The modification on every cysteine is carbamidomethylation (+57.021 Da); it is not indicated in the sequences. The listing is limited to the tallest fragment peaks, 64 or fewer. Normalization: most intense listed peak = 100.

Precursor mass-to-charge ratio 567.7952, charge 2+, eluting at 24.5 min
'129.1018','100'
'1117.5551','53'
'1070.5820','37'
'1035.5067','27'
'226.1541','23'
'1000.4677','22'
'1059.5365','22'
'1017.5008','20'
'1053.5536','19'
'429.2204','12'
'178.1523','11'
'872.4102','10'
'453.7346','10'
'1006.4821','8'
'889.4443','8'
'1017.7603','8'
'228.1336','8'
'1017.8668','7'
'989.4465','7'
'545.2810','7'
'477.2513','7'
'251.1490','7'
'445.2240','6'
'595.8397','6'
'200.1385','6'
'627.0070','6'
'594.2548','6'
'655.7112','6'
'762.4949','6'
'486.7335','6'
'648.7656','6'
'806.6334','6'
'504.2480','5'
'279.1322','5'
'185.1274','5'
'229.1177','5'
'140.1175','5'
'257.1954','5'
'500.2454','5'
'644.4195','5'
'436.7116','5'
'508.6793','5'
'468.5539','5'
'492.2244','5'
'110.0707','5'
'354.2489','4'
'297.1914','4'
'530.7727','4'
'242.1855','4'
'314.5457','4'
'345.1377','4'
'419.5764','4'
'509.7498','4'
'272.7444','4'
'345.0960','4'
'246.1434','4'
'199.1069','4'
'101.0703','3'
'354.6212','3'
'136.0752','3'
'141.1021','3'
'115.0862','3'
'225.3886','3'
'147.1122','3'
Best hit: KLM[+15.9949]DKEQQV, almost certain
Elemental formula: C47H83N13O17S | Calculated monoisotopic mass: 1133.5751 Da | Precursor mass error: +0.7 ppm | Share of listed intensity explained: 19% | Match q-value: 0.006 | From protein: Early endosome antigen 1 (EEA1, Q15075) | Measured neutral mass: 1133.576 Da
What each peak is: 101.0703: immonium Q, 228.1336: y_2-18, 229.1177: y_2-17, 242.1855: b_2, 246.1434: y_2, 436.7116: b_7-17^2, 445.2240: b_7^2, 500.2454: b_8-18^2, 504.2480: b_4, 872.4102: b_7-17, 889.4443: b_7, 989.4465: y_8-17, 1000.4677: b_8-17, 1006.4821: y_8, 1017.5008: b_8

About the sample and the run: Conditions of this sample: organism: Homo sapiens infected with Mycobacterium bovis BCG; strain: THP-1; material: macrophage-like cells (PMA-differentiated); treatment: infection with BCG-GFP; extract: HLA class I-bound peptides (W6/32 immunoprecipitation); fraction: pooled odd HPLC fractions. Peptides analyzed as is, no protease digest. Mass spectrometer: Orbitrap Fusion Lumos.